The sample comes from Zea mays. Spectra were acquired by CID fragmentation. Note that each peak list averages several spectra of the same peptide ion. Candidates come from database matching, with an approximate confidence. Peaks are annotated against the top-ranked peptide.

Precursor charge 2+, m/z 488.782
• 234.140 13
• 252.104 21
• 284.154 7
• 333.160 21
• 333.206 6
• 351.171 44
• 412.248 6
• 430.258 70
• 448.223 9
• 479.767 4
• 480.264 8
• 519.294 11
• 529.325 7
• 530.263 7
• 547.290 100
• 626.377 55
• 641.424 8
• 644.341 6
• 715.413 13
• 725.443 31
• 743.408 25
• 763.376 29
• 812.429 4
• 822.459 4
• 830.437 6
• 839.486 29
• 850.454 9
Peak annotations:
  234.140 y2
  333.206 y3
  430.258 y4
  529.325 y5
  626.377 y6
  725.443 y7
  839.486 y8
  252.104 b2
  351.171 b3
  448.223 b4
  547.290 b5
  644.341 b6
  743.408 b7
  830.437 b8
  412.248 y4-H2O
  822.459 y8-NH3
  333.160 b3-H2O
  530.263 b5-NH3
  812.429 b8-H2O
  519.294 a5
  715.413 a7
  479.767 precursor-H2O^2
  480.264 precursor-NH3^2
  284.154 internal-PVS
Peptide matches:
  HNVPVPVSK (prob. 0.99)
Mods: none; Molecular formula: C44H73N13O12; Monoisotopic mass: 975.5502 Da; Cleavages seen: 8 of 8; Order not fixed by the main ion series: none